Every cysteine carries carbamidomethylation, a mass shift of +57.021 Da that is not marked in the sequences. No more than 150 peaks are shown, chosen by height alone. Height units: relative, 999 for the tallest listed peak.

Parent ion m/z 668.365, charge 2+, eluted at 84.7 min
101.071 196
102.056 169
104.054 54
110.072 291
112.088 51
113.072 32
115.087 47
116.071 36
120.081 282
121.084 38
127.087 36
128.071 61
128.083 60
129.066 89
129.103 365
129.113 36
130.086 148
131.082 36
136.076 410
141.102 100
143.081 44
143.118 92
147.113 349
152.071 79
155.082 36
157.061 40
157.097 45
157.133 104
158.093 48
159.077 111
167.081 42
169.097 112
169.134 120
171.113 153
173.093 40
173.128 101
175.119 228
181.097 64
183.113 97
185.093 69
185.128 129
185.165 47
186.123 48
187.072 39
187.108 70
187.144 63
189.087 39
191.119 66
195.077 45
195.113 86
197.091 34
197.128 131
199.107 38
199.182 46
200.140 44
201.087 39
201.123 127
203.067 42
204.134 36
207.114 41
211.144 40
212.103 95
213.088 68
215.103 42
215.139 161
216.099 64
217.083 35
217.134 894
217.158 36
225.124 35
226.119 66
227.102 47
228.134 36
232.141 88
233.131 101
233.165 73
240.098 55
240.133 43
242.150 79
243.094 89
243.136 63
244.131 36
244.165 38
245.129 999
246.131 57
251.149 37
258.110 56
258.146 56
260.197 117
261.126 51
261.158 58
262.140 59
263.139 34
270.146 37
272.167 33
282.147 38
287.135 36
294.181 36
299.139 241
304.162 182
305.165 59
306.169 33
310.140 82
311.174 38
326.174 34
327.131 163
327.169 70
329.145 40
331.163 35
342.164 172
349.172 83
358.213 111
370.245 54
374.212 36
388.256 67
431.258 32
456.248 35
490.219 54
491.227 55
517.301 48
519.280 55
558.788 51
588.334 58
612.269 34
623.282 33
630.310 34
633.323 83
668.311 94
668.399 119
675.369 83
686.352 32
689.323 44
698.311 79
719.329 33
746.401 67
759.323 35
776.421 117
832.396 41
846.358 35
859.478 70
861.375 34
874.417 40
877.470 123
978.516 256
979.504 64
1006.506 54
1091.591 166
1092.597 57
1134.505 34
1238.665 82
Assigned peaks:
245.13  b2
217.13  a2
129.10  y1-H2O
147.11  y1
120.08  imm F
978.52  y9
101.07  imm Q
102.06  imm E
1091.59  y10
130.09  y1-NH3
877.47  y8
260.20  y2
776.42  y7
358.21  b3
675.37  y6
1238.67  y11
388.26  y3
588.33  y5
246.13  b2 M+1
1092.60  y10 M+1
370.25  y3-H2O
517.30  y4
329.15  internal AEQ
121.08  imm F M+1
Rank 1: PFITTTSAEQIK
Assignment confidence: 99%
Other possibilities: none
PTMs: none | Formula: C60H98N14O20 | Theoretical neutral mass: 1334.7082 Da | Share of listed intensity explained: 36% | Cleavages seen: 11 of 11

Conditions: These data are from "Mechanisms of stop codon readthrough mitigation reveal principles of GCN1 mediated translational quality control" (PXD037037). The study's record names Caenorhabditis elegans and Homo sapiens. Peptides were produced with trypsin as the protease. The spectra come from Q Exactive HF, and fragmentation was by HCD.